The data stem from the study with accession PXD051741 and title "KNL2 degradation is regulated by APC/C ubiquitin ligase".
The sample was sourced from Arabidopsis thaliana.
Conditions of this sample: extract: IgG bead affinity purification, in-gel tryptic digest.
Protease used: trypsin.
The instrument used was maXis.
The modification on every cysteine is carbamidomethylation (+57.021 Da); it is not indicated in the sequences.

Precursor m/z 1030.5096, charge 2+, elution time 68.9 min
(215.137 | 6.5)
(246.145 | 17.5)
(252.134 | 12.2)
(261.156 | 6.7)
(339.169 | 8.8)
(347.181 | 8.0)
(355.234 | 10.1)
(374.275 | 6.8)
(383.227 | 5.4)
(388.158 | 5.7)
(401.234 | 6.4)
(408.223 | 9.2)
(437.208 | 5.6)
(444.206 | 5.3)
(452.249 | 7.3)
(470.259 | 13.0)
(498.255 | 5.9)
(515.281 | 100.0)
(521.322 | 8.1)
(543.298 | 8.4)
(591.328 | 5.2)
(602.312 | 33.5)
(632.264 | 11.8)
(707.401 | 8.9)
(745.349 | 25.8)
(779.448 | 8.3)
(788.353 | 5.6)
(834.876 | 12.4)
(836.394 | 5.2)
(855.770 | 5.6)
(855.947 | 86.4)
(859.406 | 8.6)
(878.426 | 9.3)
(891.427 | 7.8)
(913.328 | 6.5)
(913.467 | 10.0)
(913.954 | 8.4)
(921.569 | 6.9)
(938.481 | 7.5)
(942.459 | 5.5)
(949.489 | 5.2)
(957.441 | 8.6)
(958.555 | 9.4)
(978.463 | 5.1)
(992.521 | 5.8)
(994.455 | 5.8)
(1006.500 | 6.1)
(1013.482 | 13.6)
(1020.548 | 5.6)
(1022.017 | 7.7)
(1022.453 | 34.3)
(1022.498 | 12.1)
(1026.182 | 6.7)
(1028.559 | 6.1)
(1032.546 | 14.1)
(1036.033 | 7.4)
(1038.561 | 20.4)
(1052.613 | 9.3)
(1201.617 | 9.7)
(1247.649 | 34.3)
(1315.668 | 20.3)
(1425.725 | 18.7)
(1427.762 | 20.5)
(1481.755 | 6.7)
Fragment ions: 261.16 is y3 | 408.22 is y4 | 707.40 is y7 | 1038.56 is y10 | 1201.62 is y11 | 1315.67 is y12 | 855.95 is y16++ | 913.47 is y17++ | 632.26 is b6 | 745.35 is b7 | 859.41 is b8 | 1022.45 is b9 | 1020.55 is y10-H2O | 994.46 is a9
Assignment: FSDPGQLNYPSFSVLFGGK, probability 99%
Modifications: none | Molecular formula: C97H138N22O28 | Matched intensity: 32% | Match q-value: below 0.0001